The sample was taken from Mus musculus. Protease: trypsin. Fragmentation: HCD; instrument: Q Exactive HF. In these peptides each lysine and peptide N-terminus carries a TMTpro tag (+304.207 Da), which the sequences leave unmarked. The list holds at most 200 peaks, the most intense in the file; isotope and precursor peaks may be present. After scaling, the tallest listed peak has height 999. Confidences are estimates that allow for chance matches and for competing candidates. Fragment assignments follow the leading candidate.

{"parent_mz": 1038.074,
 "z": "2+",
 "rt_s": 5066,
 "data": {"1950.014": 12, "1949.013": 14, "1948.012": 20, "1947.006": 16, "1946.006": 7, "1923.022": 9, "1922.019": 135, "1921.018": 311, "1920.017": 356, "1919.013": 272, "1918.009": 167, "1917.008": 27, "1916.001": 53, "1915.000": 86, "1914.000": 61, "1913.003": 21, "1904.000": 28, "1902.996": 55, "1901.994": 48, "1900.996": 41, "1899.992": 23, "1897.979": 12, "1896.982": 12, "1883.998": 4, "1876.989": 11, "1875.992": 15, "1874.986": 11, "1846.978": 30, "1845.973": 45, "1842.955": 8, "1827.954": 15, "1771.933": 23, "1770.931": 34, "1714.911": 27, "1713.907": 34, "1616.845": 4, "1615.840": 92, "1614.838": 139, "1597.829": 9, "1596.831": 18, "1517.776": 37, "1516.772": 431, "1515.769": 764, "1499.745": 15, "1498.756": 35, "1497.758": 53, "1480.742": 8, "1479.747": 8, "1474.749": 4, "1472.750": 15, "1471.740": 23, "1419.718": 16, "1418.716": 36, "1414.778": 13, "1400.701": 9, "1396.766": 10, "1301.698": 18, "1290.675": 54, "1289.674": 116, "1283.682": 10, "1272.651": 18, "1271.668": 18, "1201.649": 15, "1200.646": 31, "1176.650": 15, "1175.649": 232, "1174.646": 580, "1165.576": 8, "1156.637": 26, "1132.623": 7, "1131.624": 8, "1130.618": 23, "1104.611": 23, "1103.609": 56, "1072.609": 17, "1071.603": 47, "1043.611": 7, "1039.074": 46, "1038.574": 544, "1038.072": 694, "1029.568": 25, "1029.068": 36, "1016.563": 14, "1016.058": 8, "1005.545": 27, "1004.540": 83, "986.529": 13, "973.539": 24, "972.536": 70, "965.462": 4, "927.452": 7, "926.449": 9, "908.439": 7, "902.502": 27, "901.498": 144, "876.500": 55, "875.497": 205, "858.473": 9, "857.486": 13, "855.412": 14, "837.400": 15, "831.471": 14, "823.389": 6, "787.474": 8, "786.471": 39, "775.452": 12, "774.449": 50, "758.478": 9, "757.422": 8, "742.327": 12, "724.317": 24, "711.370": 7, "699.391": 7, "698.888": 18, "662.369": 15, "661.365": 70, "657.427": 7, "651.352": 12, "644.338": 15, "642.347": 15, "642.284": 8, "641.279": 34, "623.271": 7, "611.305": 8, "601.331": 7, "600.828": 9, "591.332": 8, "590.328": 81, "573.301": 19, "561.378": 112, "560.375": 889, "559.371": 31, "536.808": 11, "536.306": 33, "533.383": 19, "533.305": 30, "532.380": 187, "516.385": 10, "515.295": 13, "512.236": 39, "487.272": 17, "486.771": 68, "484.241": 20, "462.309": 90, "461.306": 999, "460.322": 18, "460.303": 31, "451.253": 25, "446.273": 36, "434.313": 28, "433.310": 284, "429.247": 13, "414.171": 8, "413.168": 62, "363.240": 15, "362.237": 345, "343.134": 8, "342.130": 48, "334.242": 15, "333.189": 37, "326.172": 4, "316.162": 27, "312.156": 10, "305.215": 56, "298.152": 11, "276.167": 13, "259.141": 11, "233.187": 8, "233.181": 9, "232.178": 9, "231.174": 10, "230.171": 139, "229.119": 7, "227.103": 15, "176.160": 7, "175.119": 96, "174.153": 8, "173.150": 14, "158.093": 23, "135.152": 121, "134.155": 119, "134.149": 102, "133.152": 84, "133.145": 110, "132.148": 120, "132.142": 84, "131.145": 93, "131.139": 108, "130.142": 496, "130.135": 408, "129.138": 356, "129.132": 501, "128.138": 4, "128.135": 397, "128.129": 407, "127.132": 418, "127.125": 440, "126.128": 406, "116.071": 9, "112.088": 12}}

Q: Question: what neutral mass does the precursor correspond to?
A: 2074.133 Da, i.e. (m/z − 1.00728) × 2.

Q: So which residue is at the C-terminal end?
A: Arginine, R.

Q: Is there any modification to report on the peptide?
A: No, there is none to report.

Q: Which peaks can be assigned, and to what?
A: 461.306 -> b2, 560.375 -> b3, 1515.769 -> y15, 1038.072 -> precursor++, 1174.646 -> y12, 1038.574 -> precursor++ 13C, 129.132 -> reporter, 130.142 -> reporter, 127.125 -> reporter, 1516.772 -> y15 13C, 127.132 -> reporter, 130.135 -> reporter, 128.129 -> reporter, 126.128 -> reporter, 128.135 -> reporter, 129.138 -> reporter, 362.237 -> b1, 433.310 -> a2, 1175.649 -> y12 13C, 875.497 -> y9, 532.380 -> a3, 901.498 -> b6, 1614.838 -> y16, 135.152 -> reporter, 132.148 -> reporter, 134.155 -> reporter, 1289.674 -> y13, 561.378 -> b3 13C, 133.145 -> reporter, 131.139 -> reporter, 134.149 -> reporter, 175.119 -> y1, 131.145 -> reporter, 1615.840 -> y16 13C, 462.309 -> b2 13C, 133.152 -> reporter, 132.142 -> reporter, 1004.540 -> y10, 590.328 -> y6, 661.365 -> y7, 972.536 -> b7, 413.168 -> internal-PEDA, 1103.609 -> y11, 305.215 -> cleaved tag, 876.500 -> y9 13C, 1290.675 -> y13 13C, 1497.758 -> y15-H2O, 774.449 -> y8, 342.130 -> internal-PED, 1071.603 -> b8, 1039.074 -> precursor++ 13C2, 512.236 -> internal-PEDAV, 786.471 -> b5, 1517.776 -> y15 13C2, 333.189 -> y3, 1029.068 -> precursor-H2O++, 1418.716 -> y14, 446.273 -> y4, 1498.756 -> y15-H2O 13C, 1713.907 -> y17, 641.279 -> internal-PEDAVE, 1200.646 -> b9, 533.305 -> y5, 434.313 -> a2 13C, 902.502 -> b6 13C, 1714.911 -> y17 13C, 316.162 -> y3-NH3, 1005.545 -> y10 13C, 1156.637 -> y12-H2O, 1029.568 -> precursor-H2O++ 13C, 973.539 -> b7 13C, 1104.611 -> y11 13C, 158.093 -> y1-NH3, 533.383 -> a3 13C, 573.301 -> y6-NH3, 1596.831 -> y16-H2O, 1272.651 -> y13-NH3, 1301.698 -> b10, 1271.668 -> y13-H2O, 1072.609 -> b8 13C, 1419.718 -> y14 13C, 334.242 -> a1, 662.369 -> y7 13C, 1201.649 -> b9 13C, 363.240 -> b1 13C, 227.103 -> internal-PE, 1176.650 -> y12 13C2, 644.338 -> y7-NH3, 276.167 -> y2, 1414.778 -> b11, 986.529 -> y10-H2O, 857.486 -> y9-H2O, 515.295 -> y5-H2O, 429.247 -> y4-NH3, 775.452 -> y8 13C, 112.088 -> imm. R-NH3, 259.141 -> y2-NH3, 1283.682 -> b10-H2O, 1396.766 -> b11-H2O, 1597.829 -> y16-H2O 13C, 1400.701 -> y14-H2O, 758.478 -> a5, 858.473 -> y9-NH3, 414.171 -> internal-PEDA 13C, 757.422 -> y8-NH3, 591.332 -> y6 13C, 787.474 -> b5 13C, 343.134 -> internal-PED 13C, 642.284 -> internal-PEDAVE 13C, 1043.611 -> a8, 229.119 -> internal-VE, 657.427 -> b4, 128.138 -> reporter, 1616.845 -> y16 13C2, 326.172 -> internal-VPE

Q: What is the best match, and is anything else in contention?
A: GVVPEDAVETLAGSLGTR [99%]

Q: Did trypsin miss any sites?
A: None.